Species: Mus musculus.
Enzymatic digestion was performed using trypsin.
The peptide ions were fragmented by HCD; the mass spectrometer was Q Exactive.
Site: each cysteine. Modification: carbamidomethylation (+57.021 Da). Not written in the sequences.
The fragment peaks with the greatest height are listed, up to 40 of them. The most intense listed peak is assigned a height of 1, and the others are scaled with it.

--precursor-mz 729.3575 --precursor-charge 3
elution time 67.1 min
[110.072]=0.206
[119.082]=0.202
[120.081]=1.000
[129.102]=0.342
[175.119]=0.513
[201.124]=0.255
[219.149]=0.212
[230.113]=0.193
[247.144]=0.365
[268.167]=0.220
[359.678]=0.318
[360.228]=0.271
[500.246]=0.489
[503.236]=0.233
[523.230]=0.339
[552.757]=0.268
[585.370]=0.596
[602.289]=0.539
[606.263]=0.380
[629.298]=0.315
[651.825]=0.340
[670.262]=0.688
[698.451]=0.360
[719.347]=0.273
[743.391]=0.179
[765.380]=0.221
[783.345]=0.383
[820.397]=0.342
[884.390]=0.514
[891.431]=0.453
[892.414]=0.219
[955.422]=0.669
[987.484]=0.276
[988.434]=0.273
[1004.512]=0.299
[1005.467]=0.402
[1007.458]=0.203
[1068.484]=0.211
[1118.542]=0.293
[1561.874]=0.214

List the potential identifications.
TQGNVFATDAILATLM(ox)SCTR
P(correct): 99%
Next best: n/a

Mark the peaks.
  120.081 imm F
  175.119 y1
  219.149 int. VF-28
  230.113 b2
  247.144 int. VF
  500.246 b5
  523.230 y4
  606.263 y5-64
  629.298 b6-18
  670.262 y5
  719.347 y6-64
  783.345 y6
  820.397 y7-64
  884.390 y7
  891.431 y8-64
  955.422 y8
  988.434 b10-17
  1004.512 y9-64
  1005.467 b10
  1118.542 b11

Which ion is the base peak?
m/z 120.081: imm F, the immonium ion of phenylalanine.

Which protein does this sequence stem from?
Eukaryotic translation initiation factor 3 subunit D (Eif3d, O70194), residues 241 to 260.

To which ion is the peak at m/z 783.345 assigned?
The signal at m/z 783.345 corresponds to y6, namely the last 6 residues (LMSCTR), charge 1+.

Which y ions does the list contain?
y1, y4, y5, y6, y7 and y8.